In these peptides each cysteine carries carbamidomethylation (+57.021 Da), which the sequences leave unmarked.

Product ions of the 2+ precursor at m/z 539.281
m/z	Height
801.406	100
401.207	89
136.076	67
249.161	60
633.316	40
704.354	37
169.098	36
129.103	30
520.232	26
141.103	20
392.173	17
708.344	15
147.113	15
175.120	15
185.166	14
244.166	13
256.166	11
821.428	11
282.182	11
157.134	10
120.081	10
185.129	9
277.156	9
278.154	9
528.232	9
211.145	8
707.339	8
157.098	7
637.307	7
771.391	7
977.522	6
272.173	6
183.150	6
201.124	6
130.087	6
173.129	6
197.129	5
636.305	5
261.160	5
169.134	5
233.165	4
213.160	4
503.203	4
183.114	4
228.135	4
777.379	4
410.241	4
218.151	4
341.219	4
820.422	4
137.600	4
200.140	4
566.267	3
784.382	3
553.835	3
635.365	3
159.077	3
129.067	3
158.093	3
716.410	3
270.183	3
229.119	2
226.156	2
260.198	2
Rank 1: YLPALQGCR
Confidence: very strong, 99%
Also possible: none in contention
Elemental formula: C47H76N14O13S
Share of listed intensity explained: 67%
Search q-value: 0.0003
Precursor neutral mass: 1076.547 Da
Residues the ladder does not order: Y1-L2, G7-C8
Peak labels: immonium Y 136.076; int PA-CO 141.103; int AL-CO 157.134; y1-NH3 158.093; int PA 169.098; y1 175.120; int LP-CO 183.150; int AL 185.129; int LP 211.145; a2 249.161; b2 277.156; int LPA 282.182; y3 392.173; y7(2+) 401.207; int PALQ 410.241; y4-NH3 503.203; y4 520.232; y5 633.316; y6 704.354; y7-NH3 784.382; y7 801.406

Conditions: The sample under study is from Homo sapiens. The sample: strain: A375 melanoma cell line; material: cells; extract: streptavidin enrichment of biotinylated proteins. Protein cleavage by trypsin. The fragmentation method was HCD, and the measurements were made on Q Exactive.